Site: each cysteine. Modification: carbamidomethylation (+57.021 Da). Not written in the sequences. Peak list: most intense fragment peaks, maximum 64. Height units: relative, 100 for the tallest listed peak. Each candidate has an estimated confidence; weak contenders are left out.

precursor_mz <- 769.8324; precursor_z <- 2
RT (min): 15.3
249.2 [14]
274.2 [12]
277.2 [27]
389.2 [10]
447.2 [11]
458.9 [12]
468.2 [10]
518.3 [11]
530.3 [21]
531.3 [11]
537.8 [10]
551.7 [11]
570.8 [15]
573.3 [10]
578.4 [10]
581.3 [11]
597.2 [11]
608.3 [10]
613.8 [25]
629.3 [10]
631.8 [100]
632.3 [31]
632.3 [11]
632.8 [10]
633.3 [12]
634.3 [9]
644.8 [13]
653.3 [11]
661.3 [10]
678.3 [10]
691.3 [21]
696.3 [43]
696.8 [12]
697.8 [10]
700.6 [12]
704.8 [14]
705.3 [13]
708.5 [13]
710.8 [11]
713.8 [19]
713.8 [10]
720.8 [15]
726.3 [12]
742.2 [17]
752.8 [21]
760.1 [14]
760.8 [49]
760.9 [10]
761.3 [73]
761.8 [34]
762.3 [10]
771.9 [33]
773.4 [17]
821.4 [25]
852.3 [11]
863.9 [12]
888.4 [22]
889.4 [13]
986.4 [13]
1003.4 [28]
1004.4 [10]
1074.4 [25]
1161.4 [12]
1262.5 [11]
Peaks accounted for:
- 249.2: a(2)
- 277.2: b(2)
- 447.2: b(4)-H2O
- 518.3: b(5)-H2O
- 530.3: y(4)
- 537.8: y(9)++
- 581.3: y(10)++
- 631.8: y(11)++
- 696.3: y(12)++
- 760.8: precursor-H2O++
- 773.4: y(6)
- 888.4: y(7)
- 889.4: y(7) 13C
- 986.4: y(8)-NH3
- 1003.4: y(8)
- 1004.4: y(8) 13C
- 1074.4: y(9)
- 1161.4: y(10)
- 1262.5: y(11)
Peptide: FETSADDNEHARF
Estimated probability: 0.90
Modified residues: none | Error: +4.5 ppm | Share of listed intensity explained: 39% | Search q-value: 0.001 | From protein: Amyloid beta precursor like protein 2 (APLP2, Q06481) | Protein positions: 378-390 | Measured neutral mass: 1537.650 Da

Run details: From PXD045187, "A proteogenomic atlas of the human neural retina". This sample is of Homo sapiens origin. Recorded for this sample: material: neural retina; clinical group: healthy (no visual impairment). The protease here was chymotrypsin. MS used: timsTOF Pro 2. Fragments were measured at unit resolution, so match them within 0.5 m/z.